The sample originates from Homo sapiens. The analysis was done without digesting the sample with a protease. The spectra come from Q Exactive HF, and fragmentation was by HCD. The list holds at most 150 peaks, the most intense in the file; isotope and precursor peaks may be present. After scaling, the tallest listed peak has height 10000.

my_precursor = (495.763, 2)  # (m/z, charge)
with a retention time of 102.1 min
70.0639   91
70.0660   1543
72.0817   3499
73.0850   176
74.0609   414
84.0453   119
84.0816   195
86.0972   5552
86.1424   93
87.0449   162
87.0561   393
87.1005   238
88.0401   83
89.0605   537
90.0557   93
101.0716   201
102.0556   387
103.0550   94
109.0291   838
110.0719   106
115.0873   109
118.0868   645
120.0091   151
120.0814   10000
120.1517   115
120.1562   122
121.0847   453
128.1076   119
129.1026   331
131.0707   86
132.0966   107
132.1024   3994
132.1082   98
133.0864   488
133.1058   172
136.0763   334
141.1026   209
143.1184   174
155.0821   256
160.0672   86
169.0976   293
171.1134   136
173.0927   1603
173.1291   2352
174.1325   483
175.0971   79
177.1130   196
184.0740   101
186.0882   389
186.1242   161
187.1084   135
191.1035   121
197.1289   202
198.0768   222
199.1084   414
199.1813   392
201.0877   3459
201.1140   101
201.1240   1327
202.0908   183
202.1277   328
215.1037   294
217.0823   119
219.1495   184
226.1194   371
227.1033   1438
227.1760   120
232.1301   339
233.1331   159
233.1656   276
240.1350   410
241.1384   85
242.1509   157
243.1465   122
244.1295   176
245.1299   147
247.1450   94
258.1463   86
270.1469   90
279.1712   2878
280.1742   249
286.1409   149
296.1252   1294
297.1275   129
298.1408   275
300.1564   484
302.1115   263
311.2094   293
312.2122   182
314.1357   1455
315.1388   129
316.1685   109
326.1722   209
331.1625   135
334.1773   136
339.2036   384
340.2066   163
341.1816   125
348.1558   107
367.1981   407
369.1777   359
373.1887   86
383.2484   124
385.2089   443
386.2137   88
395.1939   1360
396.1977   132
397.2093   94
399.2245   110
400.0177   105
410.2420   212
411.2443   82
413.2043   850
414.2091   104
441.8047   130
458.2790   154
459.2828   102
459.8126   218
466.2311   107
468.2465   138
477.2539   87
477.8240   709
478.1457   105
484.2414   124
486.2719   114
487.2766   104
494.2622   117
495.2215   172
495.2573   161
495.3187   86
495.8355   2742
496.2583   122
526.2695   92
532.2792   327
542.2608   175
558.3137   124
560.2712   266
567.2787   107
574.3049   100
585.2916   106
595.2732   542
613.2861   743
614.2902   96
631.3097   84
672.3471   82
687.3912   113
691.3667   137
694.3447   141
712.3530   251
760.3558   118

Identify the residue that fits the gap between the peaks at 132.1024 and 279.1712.
Between the peaks lies a gap of 147.0688, matching phenylalanine (F), for which the residue mass is 147.0684.

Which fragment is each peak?
132.10 = y1 +L, 279.17 = y2 +F, 691.37 = y6, 201.09 = b2 +AE, 300.16 = b3 +V, 397.21 = b4 +P, 613.29 = b6 +ES, 712.35 = b7 +V, 595.27 = b6-H2O, 694.34 = b7-H2O, 173.09 = a2, 585.29 = a6, 169.10 = internal SV-H2O, 187.11 = internal SV, 197.13 = internal VP, 199.11 = internal PE-CO, 217.08 = internal ES, 219.15 = internal VF-CO, 227.10 = internal PE, 247.15 = internal VF, 296.13 = internal PES-H2O, 314.14 = internal PES, 316.17 = internal SVF-H2O, 326.17 = internal EVP, 334.18 = internal SVF, 413.20 = internal VPES, 560.27 = internal PESVF, 70.07 = immonium P, 72.08 = immonium V, 84.05 = immonium E-H2O, 86.10 = immonium L/I, 102.06 = immonium E, 120.08 = immonium F, 73.09 = immonium V M+1, 121.08 = immonium F M+1, 133.11 = y1 M+1, 202.09 = b2 M+1, 280.17 = y2 M+1, 297.13 = internal PES-H2O M+1, 315.14 = internal PES M+1, 414.21 = internal VPES M+1, 614.29 = b6 M+1

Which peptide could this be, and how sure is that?
AEVPESVFL - probable

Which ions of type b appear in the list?
b2, b3, b4, b6 and b7.

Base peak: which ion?
The peak at m/z 120.0814 is the ion immonium F, which here means the immonium ion of phenylalanine.

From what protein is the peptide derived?
Tumor necrosis factor alpha-induced protein 2 (TNFAIP2, Q03169), residues 210 to 218.

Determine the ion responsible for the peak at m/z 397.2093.
The identity of the m/z 397.2093 peak is b4: the first 4 residues (AEVP), charge 1+.